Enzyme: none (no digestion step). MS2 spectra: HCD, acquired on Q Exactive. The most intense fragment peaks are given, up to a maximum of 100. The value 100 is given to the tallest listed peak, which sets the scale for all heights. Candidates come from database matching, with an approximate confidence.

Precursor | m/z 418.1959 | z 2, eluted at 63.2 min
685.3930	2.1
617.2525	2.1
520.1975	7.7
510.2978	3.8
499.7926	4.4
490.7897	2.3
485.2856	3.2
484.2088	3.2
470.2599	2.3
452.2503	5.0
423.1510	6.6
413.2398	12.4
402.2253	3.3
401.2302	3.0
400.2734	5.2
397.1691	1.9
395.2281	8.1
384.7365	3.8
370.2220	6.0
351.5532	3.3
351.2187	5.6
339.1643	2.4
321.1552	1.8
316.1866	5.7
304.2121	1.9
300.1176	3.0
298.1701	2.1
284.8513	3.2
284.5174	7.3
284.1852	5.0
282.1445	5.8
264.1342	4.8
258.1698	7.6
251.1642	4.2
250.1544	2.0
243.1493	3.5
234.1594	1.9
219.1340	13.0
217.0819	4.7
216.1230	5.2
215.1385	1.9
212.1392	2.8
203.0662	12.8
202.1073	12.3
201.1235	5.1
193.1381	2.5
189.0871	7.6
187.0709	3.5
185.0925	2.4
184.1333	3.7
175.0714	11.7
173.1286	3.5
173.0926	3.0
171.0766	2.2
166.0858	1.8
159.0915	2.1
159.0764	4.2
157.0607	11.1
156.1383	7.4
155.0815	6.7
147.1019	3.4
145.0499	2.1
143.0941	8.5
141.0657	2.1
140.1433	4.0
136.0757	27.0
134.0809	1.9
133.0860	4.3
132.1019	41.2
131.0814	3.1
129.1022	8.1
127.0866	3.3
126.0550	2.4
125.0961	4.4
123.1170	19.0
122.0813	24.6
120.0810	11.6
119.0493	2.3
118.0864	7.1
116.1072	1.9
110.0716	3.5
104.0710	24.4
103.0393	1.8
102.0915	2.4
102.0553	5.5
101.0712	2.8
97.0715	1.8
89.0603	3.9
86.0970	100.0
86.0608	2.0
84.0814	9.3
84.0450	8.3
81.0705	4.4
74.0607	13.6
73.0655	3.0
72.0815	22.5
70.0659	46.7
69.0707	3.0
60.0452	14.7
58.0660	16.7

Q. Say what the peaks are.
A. 60.0452 a1; 70.0659 imm(P); 86.0970 imm(L/I); 127.0866 int. GP-28; 132.1019 y1; 136.0757 imm(Y); 155.0815 int. GP; 175.0714 a2; 185.0925 int. PS; 201.1235 y2-18; 203.0662 b2; 219.1340 y2; 264.1342 int. PPS-18; 282.1445 int. PPS; 316.1866 y3; 339.1643 int. GPPS; 395.2281 y4-18; 413.2398 y4; 423.1510 b4; 452.2503 y5-18; 470.2599 y5; 617.2525 b6

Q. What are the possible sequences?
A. {"SDYGPPSL": "99%"}

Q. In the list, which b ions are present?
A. b2, b4 and b6.

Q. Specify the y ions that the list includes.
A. y1, y2, y3, y4 and y5.

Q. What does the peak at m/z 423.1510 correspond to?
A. The peak at m/z 423.1510 comes from b4, that is, the first 4 residues (SDYG), charge 1+.